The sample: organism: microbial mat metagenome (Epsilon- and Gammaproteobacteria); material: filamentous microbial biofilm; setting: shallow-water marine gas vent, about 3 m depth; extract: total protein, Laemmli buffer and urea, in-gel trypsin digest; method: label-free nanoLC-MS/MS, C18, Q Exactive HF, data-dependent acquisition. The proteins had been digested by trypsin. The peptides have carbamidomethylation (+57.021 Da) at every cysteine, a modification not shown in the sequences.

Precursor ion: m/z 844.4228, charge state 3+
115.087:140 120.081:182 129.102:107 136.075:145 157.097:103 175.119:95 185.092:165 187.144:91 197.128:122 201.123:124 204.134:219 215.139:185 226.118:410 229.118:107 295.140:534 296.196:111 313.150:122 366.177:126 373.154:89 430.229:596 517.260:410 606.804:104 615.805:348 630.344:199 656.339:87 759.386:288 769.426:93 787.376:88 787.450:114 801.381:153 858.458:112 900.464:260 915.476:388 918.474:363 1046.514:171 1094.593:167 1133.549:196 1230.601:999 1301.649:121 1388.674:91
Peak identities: [(204.134, "y2"), (430.229, "y4"), (517.260, "y5"), (630.344, "y6"), (759.386, "y7"), (858.458, "y8"), (915.476, "y9"), (1046.514, "y10"), (1133.549, "y11"), (615.805, "y12++"), (1388.674, "y14"), (215.139, "b2"), (918.474, "b9"), (1301.649, "b13"), (129.102, "y1-H2O"), (606.804, "y12-H2O++"), (197.128, "b2-H2O"), (296.196, "b3-H2O"), (769.426, "b8-H2O"), (900.464, "b9-H2O"), (187.144, "a2"), (157.097, "internal VG"), (185.092, "internal PS"), (201.123, "internal TV"), (226.118, "internal PQ"), (229.118, "internal VE"), (295.140, "internal PQS-H2O"), (313.150, "internal PQS"), (373.154, "internal PSMG"), (136.075, "Y immonium")]
Candidate sequences:
- ITVGPVGYMPQSAPSMGVELSPEGK (99%)
Modified residues: none
Elemental formula: C111H179N27O36S2
Calculated monoisotopic mass: 2530.2447 Da
Error: +0.7 ppm
Share of listed intensity explained: 75%
Bond coverage: 13 of 24
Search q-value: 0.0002
Precursor neutral mass: 2530.247 Da